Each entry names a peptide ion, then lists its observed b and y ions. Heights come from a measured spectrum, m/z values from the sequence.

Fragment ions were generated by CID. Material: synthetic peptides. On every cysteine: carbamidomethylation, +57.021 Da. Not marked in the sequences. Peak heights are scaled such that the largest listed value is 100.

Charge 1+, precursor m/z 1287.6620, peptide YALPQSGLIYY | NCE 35
445.245, 0.1 [b4+]
571.313, 0.7 [y4+]
573.303, 2.9 [b5+]
628.334, 2.3 [y5+]
660.335, 4.6 [b6+]
715.366, 2.8 [y6+]
717.357, 6.4 [b7+]
830.441, 35.2 [b8+]
843.425, 1.5 [y7+]
940.477, 97.4 [y8+]
943.525, 100.0 [b9+]
1053.562, 26.6 [y9+]
1106.588, 76.8 [b10+]
1124.599, 0.8 [y10+]

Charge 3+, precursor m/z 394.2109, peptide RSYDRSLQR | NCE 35
175.119, 26.8 [y1+]
204.106, 0.5 [b3++]
208.634, 1.3 [y3++]
244.140, 2.6 [b2+]
252.150, 1.8 [y4++]
261.619, 1.5 [b4++]
303.178, 13.5 [y2+]
330.201, 60.0 [y5++]
339.670, 10.3 [b5++]
383.186, 35.9 [b6++]
387.714, 100.0 [y6++]
407.204, 8.7 [b3+]
416.262, 14.2 [y3+]
439.728, 12.4 [b7++]
469.246, 12.3 [y7++]
503.294, 17.4 [y4+]
503.757, 40.6 [b8++]
512.762, 42.2 [y8++]
522.231, 25.0 [b4+]
659.395, 1.4 [y5+]
678.332, 0.2 [b5+]
765.364, 0.1 [b6+]
878.448, 0.1 [b7+]

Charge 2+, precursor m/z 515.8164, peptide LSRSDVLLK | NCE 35
147.113, 4.8 [y1+]
201.123, 0.6 [b2+]
260.197, 23.1 [y2+]
280.145, 0.1 [b5++]
294.192, 0.3 [y5++]
329.680, 1.5 [b6++]
337.708, 0.2 [y6++]
357.224, 3.6 [b3+]
373.281, 8.3 [y3+]
386.222, 4.8 [b7++]
415.758, 2.8 [y7++]
442.764, 4.5 [b8++]
444.257, 0.7 [b4+]
459.274, 2.1 [y8++]
472.349, 56.7 [y4+]
559.283, 67.4 [b5+]
587.376, 0.7 [y5+]
658.352, 29.0 [b6+]
674.408, 4.4 [y6+]
771.436, 100.0 [b7+]
830.509, 0.4 [y7+]
884.520, 90.9 [b8+]
917.541, 0.3 [y8+]

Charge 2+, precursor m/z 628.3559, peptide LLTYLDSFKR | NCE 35
175.119, 0.1 [y1+]
227.175, 8.6 [b2+]
303.214, 1.9 [y2+]
326.674, 0.1 [y5++]
328.223, 7.5 [b3+]
383.216, 4.0 [y6++]
450.282, 3.9 [y3+]
464.748, 10.9 [y7++]
491.286, 4.2 [b4+]
515.272, 100.0 [y8++]
537.314, 26.0 [y4+]
541.300, 1.3 [b9++]
571.814, 21.0 [y9++]
604.370, 4.2 [b5+]
652.341, 40.3 [y5+]
719.397, 5.3 [b6+]
765.425, 38.2 [y6+]
806.429, 0.7 [b7+]
928.489, 26.8 [y7+]
953.498, 1.2 [b8+]
1029.536, 48.1 [y8+]
1081.593, 2.9 [b9+]
1142.620, 1.0 [y9+]

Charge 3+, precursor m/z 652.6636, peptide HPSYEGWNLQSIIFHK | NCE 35
216.124, 5.7 [y3++]
235.119, 22.1 [b2+]
243.111, 6.3 [b4++]
284.172, 8.9 [y2+]
322.151, 2.7 [b3+]
329.208, 1.9 [y5++]
336.143, 2.1 [b6++]
429.182, 12.6 [b7++]
431.240, 21.0 [y3+]
436.753, 5.1 [y7++]
485.214, 4.9 [b4+]
486.204, 10.3 [b8++]
493.295, 17.4 [y8++]
542.746, 20.5 [b9++]
544.324, 29.6 [y4+]
550.317, 14.7 [y9++]
606.775, 74.8 [b10++]
614.257, 15.7 [b5+]
643.356, 91.9 [y10++]
657.408, 7.4 [y5+]
671.278, 10.3 [b6+]
671.867, 11.8 [y11++]
706.833, 9.8 [b12++]
736.388, 4.8 [y12++]
744.440, 59.6 [y6+]
763.375, 11.9 [b13++]
817.920, 11.1 [y13++]
836.910, 5.9 [b14++]
857.358, 32.4 [b7+]
861.436, 91.2 [y14++]
872.499, 42.0 [y7+]
905.439, 30.1 [b15++]
909.962, 100.0 [y15++]
971.401, 39.0 [b8+]
985.583, 13.9 [y8+]
1084.485, 4.8 [b9+]
1099.626, 5.8 [y9+]
1212.543, 1.5 [b10+]
1285.705, 0.2 [y10+]
1299.575, 0.9 [b11+]
1342.727, 0.5 [y11+]
1412.659, 0.7 [b12+]
1525.743, 0.6 [b13+]
1672.812, 1.1 [b14+]

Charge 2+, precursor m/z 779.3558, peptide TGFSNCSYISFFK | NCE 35
294.181, 15.2 [y2+]
306.145, 7.2 [b3+]
393.177, 4.6 [b4+]
441.250, 19.1 [y3+]
446.234, 0.5 [y7++]
507.220, 9.4 [b5+]
526.250, 0.7 [y8++]
528.282, 100.0 [y4+]
583.271, 3.3 [y9++]
626.787, 8.3 [y10++]
641.366, 35.0 [y5+]
667.250, 5.8 [b6+]
700.321, 60.0 [y11++]
728.832, 5.7 [y12++]
754.282, 2.0 [b7+]
804.429, 23.7 [y6+]
891.461, 53.3 [y7+]
917.346, 7.1 [b8+]
1030.430, 32.5 [b9+]
1051.492, 51.6 [y8+]
1117.462, 5.5 [b10+]
1165.535, 42.2 [y9+]
1252.567, 69.3 [y10+]
1264.530, 7.1 [b11+]
1399.635, 1.9 [y11+]
1411.599, 7.6 [b12+]
1456.657, 0.5 [y12+]

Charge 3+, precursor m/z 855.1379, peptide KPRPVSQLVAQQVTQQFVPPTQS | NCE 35
240.158, 0.1 [b4++]
333.208, 0.1 [b6++]
335.156, 0.2 [y3+]
382.256, 0.4 [b3+]
397.238, 0.3 [b7++]
432.209, 1.3 [y4+]
453.780, 0.5 [b8++]
503.314, 3.0 [b9++]
529.262, 29.5 [y5+]
538.832, 1.3 [b10++]
578.377, 0.4 [b5+]
602.862, 1.4 [b11++]
628.330, 0.9 [y6+]
665.409, 0.6 [b6+]
666.891, 1.4 [b12++]
716.425, 2.9 [b13++]
766.949, 1.5 [b14++]
775.398, 0.7 [y7+]
793.468, 1.4 [b7+]
830.978, 1.9 [b15++]
895.008, 1.3 [b16++]
903.457, 0.3 [y8+]
906.552, 0.6 [b8+]
968.542, 3.6 [b17++]
1005.620, 0.7 [b9+]
1018.076, 100.0 [b18++]
1031.516, 0.4 [y9+]
1066.602, 3.5 [b19++]
1076.657, 0.2 [b10+]
1115.129, 0.5 [b20++]
1132.563, 0.5 [y10+]
1165.653, 6.9 [b21++]
1169.629, 0.2 [y21++]
1204.716, 0.2 [b11+]
1218.156, 0.3 [y22++]
1229.682, 0.6 [b22++]
1231.632, 0.3 [y11+]
1332.775, 0.1 [b12+]
1359.690, 0.2 [y12+]
1431.843, 0.1 [b13+]
1487.749, 0.3 [y13+]
1532.891, 0.1 [b14+]
1558.786, 0.7 [y14+]
1657.854, 0.1 [y15+]